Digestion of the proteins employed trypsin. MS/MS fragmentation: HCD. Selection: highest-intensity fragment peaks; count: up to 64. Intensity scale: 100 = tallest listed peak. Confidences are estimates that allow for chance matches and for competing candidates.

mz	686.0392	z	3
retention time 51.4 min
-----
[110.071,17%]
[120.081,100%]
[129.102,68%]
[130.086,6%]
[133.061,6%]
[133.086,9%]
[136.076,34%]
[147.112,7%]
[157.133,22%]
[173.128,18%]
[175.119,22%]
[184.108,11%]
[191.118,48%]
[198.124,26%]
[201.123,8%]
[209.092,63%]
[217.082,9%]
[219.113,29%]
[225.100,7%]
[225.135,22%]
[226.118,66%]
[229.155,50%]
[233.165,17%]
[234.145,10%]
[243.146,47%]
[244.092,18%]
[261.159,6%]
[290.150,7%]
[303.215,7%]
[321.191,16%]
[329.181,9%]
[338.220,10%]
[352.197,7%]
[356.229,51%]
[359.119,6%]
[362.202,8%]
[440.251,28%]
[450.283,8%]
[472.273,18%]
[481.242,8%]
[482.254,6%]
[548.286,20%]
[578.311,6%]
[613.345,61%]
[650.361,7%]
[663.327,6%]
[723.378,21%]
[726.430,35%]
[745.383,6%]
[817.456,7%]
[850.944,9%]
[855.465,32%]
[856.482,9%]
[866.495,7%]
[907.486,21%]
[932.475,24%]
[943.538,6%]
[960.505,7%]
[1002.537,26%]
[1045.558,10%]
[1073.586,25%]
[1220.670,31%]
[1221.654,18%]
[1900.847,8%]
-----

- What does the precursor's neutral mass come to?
  2055.096 Da, found by subtracting 1.00728 from the m/z and multiplying the difference by 3.

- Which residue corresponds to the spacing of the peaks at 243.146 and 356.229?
  Observed difference: 113.083. Matching residue: leucine or isoleucine (L/I). Residue mass: 113.084.

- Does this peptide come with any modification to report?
  None to report.

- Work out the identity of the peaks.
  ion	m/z
y1+	147.112
y2+	303.215
y3+	450.283
y4+	613.345
y5+	726.430
y6+	855.465
y7+	1002.537
y8+	1073.586
y13++	850.944
y14++	907.486
b2+	243.146
b3+	356.229
b6+	723.378
y1-H2O+	129.102
y1-NH3+	130.086
b2-H2O+	225.135
b2-NH3+	226.118
b3-H2O+	338.220
int FA-CO	191.118
int FA	219.113
int LF-CO	233.165
int LF	261.159
int THL	352.197
int KIET	472.273
int IETH	481.242
immonium H	110.071
immonium F	120.081
immonium Y	136.076

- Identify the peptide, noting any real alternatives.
  #1 NKIETHLFAFEIYFRK: secure

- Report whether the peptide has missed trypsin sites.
  The peptide has 2, after K2 and R15.

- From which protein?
  N-alpha-acetyltransferase 15, NatA auxiliary subunit (NAA15, Q9BXJ9), residues 670 to 685.